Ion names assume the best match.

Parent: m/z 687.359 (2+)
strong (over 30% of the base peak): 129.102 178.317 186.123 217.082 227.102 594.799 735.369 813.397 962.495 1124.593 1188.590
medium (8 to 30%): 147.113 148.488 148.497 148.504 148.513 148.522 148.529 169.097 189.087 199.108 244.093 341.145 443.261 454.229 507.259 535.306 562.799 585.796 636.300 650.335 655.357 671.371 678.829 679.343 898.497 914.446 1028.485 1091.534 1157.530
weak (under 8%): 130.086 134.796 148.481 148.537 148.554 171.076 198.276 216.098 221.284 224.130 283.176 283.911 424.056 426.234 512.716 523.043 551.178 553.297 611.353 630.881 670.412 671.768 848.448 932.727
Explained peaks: 147.113 y1 +K | 507.259 y4 +NM(ox)V | 636.300 y5 +E | 735.369 y6 +V | 848.448 y7 +I | 962.495 y8 +N | 1091.534 y9 +E | 1188.590 y10 +P | 594.799 y10++ | 186.123 b2 +GK | 283.176 b3 +P | 129.102 y1-H2O | 130.086 y1-NH3 | 443.261 y4-CH4SO | 671.371 y6-CH4SO | 898.497 y8-CH4SO | 1124.593 y10-CH4SO | 562.799 y10-CH4SO++ | 585.796 y10-H2O++ | 650.335 y11-NH3++ | 169.097 b2-NH3 | 655.357 precursor-CH4SO++ | 341.145 internal PEN | 454.229 internal PENI | 553.297 internal PENIV
Possible peptides:
#1 GKPENIVENM(ox)VK (0.99)
Elemental formula: C58H100N16O20S
Monoisotopic mass: 1372.7021 Da
Explained intensity: 55%
Cleavages seen: 8 of 11
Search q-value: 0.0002
Neutral mass: 1372.703 Da
Order not fixed by the main ion series: G1-K2, N9-V11
Another precursor seems to contribute: SEENTYDSTSIK (2+), giving 217.082 b2 | 535.306 y5 | 813.397 y7 | 914.446 y8 | 1028.485 y9 | 1157.530 y10

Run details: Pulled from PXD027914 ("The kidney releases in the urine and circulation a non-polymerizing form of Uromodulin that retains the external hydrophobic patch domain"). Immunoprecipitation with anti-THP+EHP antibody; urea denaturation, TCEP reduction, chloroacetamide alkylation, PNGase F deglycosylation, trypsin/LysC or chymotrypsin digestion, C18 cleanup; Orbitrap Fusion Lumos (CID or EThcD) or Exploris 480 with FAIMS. Conditions of this sample: organism: Homo sapiens; method: Orbitrap Fusion Lumos, trypsin digest, EThcD. Cleavage enzyme: trypsin. Note that fragmentation was by HCD.